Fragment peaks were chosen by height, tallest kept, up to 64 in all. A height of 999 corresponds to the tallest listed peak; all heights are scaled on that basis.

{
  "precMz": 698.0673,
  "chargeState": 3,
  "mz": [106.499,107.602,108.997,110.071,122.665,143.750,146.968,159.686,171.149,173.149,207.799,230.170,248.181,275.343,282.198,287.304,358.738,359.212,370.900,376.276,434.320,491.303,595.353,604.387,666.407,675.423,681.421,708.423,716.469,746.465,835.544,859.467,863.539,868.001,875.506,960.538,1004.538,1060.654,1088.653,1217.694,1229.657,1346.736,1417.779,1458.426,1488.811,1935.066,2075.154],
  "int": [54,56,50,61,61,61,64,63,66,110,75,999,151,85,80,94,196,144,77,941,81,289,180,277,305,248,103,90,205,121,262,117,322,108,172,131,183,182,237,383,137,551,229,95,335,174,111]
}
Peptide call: [+229.1629]-EK[+229.1629]FPQEEAAIDK[+229.1629]
Est. probability: 99%
PTMs: a TMT 6/10/11-plex tag on the N-terminus, a TMT 6/10/11-plex tag on K2 and a TMT 6/10/11-plex tag on K12
Molecular formula: C86[13C]12H157N18[15N]3O28
Precursor error: -0.9 ppm
Explained intensity: 70%
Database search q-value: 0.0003
Neutral mass: 2091.180 Da
Order taken from the database: P4-Q5
Matched peaks:
230.170	intact tag
376.276	y1
1346.736	b7
1217.694	b6
1488.811	b9
863.539	b3
491.303	y2
604.387	y3
835.544	a3
675.423	y4
1088.653	b5
1417.779	b8
716.469	b2
358.738	b2 2+
1004.538	y7
1060.654	a5
875.506	y6
359.212	b1
1229.657	y9
746.465	y5

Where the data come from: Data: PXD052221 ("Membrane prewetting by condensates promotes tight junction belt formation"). The analysed material came from Canis lupus familiaris. Sample details: strain: MDCK-II. Enzyme: trypsin. Mass spectrometer used: Orbitrap Fusion Lumos.